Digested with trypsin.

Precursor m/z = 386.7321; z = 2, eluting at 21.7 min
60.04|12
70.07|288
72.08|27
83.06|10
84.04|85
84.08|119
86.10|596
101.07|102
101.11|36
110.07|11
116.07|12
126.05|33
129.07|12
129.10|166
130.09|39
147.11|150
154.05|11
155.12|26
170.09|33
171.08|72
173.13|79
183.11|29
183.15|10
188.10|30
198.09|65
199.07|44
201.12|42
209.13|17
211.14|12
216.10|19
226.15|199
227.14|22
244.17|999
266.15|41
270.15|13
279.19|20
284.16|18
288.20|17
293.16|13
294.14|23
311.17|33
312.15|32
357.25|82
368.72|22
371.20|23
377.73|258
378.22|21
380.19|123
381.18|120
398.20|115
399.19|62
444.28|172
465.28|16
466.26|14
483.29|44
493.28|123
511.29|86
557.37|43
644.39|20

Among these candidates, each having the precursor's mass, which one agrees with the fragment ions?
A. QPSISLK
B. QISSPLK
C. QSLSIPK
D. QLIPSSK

The answer is QSLSIPK, option C. For the b and y ions, the match counts are 2 for A, 4 for B, 8 for C and 2 for D.

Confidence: 0.99
Matched peaks: S immonium = 60.04; P immonium = 70.07; Q-NH3 immonium = 84.04; K-NH3 immonium = 84.08; L/I immonium = 86.10; a1 = 101.07; K immonium = 101.11; y1-H2O = 129.10; y1-NH3 = 130.09; y1 = 147.11; int SL-CO = 173.13; int SL-H2O = 183.11; int IP-CO = 183.15; a2 = 188.10; b2-H2O = 198.09; b2-NH3 = 199.07; int SL = 201.12; int IP = 211.14; b2 = 216.10; y2-H2O = 226.15; y2-NH3 = 227.14; y2 = 244.17; y5++ = 279.19; b3-H2O = 311.17; b3-NH3 = 312.15; y3 = 357.25; p-H2O++ = 377.73; p-NH3++ = 378.22; b4-H2O = 398.20; b4-NH3 = 399.19; y4 = 444.28; b5-H2O = 511.29; y5 = 557.37; y6 = 644.39